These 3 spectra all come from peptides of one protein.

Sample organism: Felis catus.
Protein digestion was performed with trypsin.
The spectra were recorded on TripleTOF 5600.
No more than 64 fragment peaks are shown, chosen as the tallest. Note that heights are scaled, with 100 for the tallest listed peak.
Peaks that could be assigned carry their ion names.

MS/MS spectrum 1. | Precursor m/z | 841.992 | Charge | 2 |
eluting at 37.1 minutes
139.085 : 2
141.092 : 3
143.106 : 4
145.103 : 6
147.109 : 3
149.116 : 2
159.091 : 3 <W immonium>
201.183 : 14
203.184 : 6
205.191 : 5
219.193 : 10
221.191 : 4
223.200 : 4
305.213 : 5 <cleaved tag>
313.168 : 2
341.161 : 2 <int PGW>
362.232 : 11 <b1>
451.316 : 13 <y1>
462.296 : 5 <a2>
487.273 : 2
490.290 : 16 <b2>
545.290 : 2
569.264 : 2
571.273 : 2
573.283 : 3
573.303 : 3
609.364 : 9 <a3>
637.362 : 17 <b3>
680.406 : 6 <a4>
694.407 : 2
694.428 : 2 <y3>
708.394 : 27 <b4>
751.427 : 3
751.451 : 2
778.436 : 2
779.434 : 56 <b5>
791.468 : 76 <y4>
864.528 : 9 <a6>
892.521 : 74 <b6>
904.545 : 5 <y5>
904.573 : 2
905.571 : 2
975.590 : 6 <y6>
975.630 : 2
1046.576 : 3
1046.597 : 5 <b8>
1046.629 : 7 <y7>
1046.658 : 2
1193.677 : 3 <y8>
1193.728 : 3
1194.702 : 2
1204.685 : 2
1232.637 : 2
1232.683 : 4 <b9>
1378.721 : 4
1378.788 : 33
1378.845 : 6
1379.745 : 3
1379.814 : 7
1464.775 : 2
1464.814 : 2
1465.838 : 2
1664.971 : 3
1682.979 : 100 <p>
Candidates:
  [iTRAQ8plex]-GQFAALPGWK[iTRAQ8plex] | 99%

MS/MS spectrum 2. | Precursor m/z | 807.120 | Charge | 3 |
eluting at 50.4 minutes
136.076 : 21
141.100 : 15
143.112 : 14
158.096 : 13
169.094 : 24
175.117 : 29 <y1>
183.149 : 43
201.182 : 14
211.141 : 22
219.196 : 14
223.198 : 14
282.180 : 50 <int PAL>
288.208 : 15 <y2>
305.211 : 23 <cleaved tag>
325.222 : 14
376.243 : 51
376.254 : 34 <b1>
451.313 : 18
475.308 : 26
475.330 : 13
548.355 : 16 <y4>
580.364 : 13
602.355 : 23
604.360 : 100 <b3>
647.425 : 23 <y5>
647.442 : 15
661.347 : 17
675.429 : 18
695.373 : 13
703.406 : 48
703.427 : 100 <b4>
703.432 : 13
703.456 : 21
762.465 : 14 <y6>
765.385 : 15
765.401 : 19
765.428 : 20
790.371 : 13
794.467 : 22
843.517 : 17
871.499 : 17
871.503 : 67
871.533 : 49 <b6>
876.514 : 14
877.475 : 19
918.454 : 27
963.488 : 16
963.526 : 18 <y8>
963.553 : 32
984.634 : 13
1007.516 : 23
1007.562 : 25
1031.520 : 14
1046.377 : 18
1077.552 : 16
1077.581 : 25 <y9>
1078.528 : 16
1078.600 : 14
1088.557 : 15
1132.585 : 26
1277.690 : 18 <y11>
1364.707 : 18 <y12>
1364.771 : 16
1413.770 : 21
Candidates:
  [iTRAQ8plex]-AVEVPALASSLNSNDVFLLR | 99%

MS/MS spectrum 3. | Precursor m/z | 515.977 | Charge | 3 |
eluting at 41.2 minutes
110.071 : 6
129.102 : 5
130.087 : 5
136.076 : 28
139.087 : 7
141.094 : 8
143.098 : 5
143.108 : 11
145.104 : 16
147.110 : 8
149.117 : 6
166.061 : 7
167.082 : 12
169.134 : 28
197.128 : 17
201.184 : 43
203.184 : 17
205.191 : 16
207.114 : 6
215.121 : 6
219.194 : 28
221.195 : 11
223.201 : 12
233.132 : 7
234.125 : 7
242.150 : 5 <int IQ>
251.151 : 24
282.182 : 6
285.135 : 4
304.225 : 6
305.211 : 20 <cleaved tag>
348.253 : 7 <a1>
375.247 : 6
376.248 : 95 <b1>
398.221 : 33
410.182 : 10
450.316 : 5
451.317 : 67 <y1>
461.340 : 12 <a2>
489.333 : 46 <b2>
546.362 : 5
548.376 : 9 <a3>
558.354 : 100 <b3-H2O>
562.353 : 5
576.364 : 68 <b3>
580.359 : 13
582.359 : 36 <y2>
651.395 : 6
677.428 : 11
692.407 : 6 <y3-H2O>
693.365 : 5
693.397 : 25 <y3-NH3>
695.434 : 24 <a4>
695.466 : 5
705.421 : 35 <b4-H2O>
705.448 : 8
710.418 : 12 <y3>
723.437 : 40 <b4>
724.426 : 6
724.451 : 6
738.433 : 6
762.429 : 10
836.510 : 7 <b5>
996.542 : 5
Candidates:
  [iTRAQ8plex]-ALSFIQMK[iTRAQ8plex] | 99%

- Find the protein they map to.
  HP domain-containing protein (AVIL, A0ABI7X9F4).

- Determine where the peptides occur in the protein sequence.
  ALSFIQMK (312-319), AVEVPALASSLNSNDVFLLR (527-546), GQFAALPGWK (796-805).

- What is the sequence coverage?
  Sequence coverage is 5% (38 of 816 residues).